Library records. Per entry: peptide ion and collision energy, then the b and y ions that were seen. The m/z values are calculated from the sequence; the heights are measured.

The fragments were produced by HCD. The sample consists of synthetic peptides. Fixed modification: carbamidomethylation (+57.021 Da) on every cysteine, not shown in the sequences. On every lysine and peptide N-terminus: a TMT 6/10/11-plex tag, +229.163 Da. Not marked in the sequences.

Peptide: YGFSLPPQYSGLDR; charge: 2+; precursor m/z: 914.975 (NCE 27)
175.119/549 <y1>
290.146/30 <y2>
393.234/330 <b1>
450.255/130 <b2>
460.251/50 <y4>
516.759/40 <y9(2+)>
547.283/60 <y5>
597.323/240 <b3>
684.355/380 <b4>
710.347/50 <y6>
797.440/999 <b5>
838.405/10 <y7>
894.492/110 <b6>
935.458/100 <y8>
1032.511/929 <y9>
1119.604/50 <b8>
1145.595/80 <y10>
1232.627/110 <y11>
1282.667/20 <b9>
1369.699/20 <b10>
1379.695/40 <y12>
1436.717/130 <y13>
1654.831/80 <b13>

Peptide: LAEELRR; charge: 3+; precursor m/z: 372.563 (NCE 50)
166.114/20 <y2(2+)>
175.119/999 <y1>
222.656/70 <y3(2+)>
287.177/10 <y4(2+)>
331.220/10 <y2>
343.254/649 <b1>
387.217/10 <y6(2+)>
414.291/260 <b2>
543.334/60 <b3>

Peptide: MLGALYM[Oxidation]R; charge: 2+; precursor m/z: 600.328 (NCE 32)
175.119/519 <y1>
322.154/20 <y2>
361.211/460 <b1>
474.295/270 <b2>
485.218/20 <y3>
531.316/160 <b3>
598.302/20 <y4>
602.353/569 <b4>
715.437/999 <b5>
726.360/120 <y6>
839.444/170 <y7>
878.501/619 <b6>
1025.536/90 <b7>

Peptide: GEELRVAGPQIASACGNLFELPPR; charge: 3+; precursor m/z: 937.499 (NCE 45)
175.119/999 <y1>
272.172/301 <y2>
287.192/215 <b1>
369.224/967 <y3>
407.735/290 <b5(2+)>
416.234/408 <b2>
482.309/774 <y4>
492.787/54 <b7(2+)>
493.277/54 <y8(2+)>
521.298/226 <b8(2+)>
545.277/870 <b3>
569.825/75 <b9(2+)>
611.351/161 <y5>
633.854/967 <b10(2+)>
658.361/398 <b4>
690.396/333 <b11(2+)>
725.914/505 <b12(2+)>
758.420/183 <y6>
769.430/494 <b13(2+)>
804.949/204 <b14(2+)>
814.462/107 <b5>
871.504/172 <y7>
884.964/107 <b15(2+)>
913.475/204 <b16(2+)>
913.965/86 <y17(2+)>
970.497/559 <b17(2+)>
984.568/107 <b7>
985.547/107 <y8>
1041.589/75 <b8>
1042.568/236 <y9>
1133.610/64 <y21(2+)>
1138.642/86 <b9>
1202.599/140 <y10>
1266.700/215 <b10>
1273.636/172 <y11>
1360.668/193 <y12>
1431.705/258 <y13>